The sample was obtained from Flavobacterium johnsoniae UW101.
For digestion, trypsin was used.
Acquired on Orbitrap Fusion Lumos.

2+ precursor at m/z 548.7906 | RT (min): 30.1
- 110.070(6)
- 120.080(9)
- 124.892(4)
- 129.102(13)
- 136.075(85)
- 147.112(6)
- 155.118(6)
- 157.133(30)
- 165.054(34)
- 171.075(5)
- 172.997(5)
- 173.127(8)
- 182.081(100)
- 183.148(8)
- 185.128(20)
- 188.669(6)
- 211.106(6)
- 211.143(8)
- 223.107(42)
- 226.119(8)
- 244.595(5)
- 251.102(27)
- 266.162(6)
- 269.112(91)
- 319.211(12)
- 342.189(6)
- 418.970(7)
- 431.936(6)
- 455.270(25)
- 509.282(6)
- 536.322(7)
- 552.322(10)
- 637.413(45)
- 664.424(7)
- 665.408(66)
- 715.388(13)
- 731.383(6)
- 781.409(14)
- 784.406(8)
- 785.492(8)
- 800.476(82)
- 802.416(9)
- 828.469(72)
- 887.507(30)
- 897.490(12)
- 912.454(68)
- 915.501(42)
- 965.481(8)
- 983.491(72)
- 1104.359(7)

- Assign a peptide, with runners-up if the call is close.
  IANRPIYSY (confident)

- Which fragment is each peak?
  182.081 (y1) | 269.112 (y2) | 912.454 (y7) | 983.491 (y8) | 185.128 (b2) | 455.270 (b4) | 552.322 (b5) | 665.408 (b6) | 828.469 (b7) | 915.501 (b8) | 251.102 (y2-18) | 965.481 (y8-18) | 897.490 (b8-18) | 157.133 (a2) | 637.413 (a6) | 800.476 (a7) | 887.507 (a8) | 183.148 (PI-28 internal) | 211.143 (PI internal) | 342.189 (ANR internal) | 136.075 (imm(Y))

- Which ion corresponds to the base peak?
  The ion at m/z 182.081 is y1, corresponding to the last residue (Y), charge 1+.

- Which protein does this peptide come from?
  cytochrome-c oxidase (Fjoh_2537, A5FGW0), residues 228 to 236.

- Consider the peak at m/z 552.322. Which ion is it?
  That's b5 at m/z 552.322, in other words the first 5 residues (IANRP), charge 1+.